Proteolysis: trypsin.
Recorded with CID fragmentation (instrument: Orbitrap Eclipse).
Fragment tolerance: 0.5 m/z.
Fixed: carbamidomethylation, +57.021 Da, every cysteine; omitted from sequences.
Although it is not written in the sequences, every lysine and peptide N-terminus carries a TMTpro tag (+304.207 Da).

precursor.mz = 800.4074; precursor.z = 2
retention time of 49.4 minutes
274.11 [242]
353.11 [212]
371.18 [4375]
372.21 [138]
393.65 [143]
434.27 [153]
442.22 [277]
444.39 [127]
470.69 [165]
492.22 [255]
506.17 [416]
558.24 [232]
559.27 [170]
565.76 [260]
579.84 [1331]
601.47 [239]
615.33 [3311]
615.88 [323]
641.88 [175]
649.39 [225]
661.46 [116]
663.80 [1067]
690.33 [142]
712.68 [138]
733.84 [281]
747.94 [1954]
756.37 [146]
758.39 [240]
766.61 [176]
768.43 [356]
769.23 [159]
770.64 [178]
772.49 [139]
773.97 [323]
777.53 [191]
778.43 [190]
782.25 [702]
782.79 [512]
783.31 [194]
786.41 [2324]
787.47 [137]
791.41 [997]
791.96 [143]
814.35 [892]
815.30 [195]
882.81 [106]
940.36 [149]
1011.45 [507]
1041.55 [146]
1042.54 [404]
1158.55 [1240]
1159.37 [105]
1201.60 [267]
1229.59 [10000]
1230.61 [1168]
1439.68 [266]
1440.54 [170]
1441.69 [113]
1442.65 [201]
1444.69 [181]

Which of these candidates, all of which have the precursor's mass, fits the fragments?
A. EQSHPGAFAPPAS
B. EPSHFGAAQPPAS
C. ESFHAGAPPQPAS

Choose A, EQSHPGAFAPPAS. Matched ions (b and y): 18 for A, 9 for B and 5 for C.

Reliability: 99%
Fragment ions: 274.11 (y3) | 353.11 (y4-H2O) | 371.18 (y4) | 372.21 (y4 13C) | 442.22 (y5) | 579.84 (b8^2) | 615.33 (b9^2) | 649.39 (b3) | 663.80 (b10^2) | 747.94 (b12^2) | 758.39 (a4) | 768.43 (b4-H2O) | 769.23 (b4-H2O 13C) | 786.41 (b4) | 787.47 (b4 13C) | 791.41 (p-H2O^2) | 814.35 (y9) | 815.30 (y9 13C) | 1011.45 (b7) | 1158.55 (b8) | 1159.37 (b8 13C) | 1201.60 (a9) | 1229.59 (b9) | 1230.61 (b9 13C)